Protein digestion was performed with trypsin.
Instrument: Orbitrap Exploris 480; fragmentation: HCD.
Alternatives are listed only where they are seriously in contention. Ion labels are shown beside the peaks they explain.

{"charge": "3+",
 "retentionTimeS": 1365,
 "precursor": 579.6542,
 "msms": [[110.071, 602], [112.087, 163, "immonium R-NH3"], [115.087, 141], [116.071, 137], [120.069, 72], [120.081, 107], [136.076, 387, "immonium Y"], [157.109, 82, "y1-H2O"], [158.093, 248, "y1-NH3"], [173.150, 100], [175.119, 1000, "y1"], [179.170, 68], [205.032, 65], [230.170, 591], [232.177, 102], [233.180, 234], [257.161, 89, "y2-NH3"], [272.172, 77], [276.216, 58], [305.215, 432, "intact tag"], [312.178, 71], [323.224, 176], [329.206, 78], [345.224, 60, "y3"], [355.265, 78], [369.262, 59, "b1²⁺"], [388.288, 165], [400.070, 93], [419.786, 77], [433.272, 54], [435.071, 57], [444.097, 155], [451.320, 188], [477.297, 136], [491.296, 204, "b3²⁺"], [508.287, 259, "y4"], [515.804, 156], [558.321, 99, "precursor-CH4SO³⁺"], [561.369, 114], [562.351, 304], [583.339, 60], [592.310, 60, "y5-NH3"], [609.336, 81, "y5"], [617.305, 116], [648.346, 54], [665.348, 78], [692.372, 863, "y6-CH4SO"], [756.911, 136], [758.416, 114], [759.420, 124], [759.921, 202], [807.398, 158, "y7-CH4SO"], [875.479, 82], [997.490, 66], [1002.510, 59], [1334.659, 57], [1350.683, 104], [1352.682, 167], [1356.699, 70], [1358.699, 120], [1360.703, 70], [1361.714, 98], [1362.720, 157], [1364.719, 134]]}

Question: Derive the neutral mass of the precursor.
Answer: 1735.941 Da [(m/z − 1.00728) × 3].

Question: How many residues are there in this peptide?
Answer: 9 residues.

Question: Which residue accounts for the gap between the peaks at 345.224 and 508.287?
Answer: Peak-to-peak difference 163.063; matches tyrosine (Y), residue mass 163.063.

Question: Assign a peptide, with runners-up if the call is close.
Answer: (tmtpro)-K(tmtpro)EDM(ox)TYAVR (confidence 99%)

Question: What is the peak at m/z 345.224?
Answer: m/z: 345.224 | Ion: y3 | Description: the last 3 residues (AVR), charge 1+

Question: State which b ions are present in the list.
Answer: b1 and b3.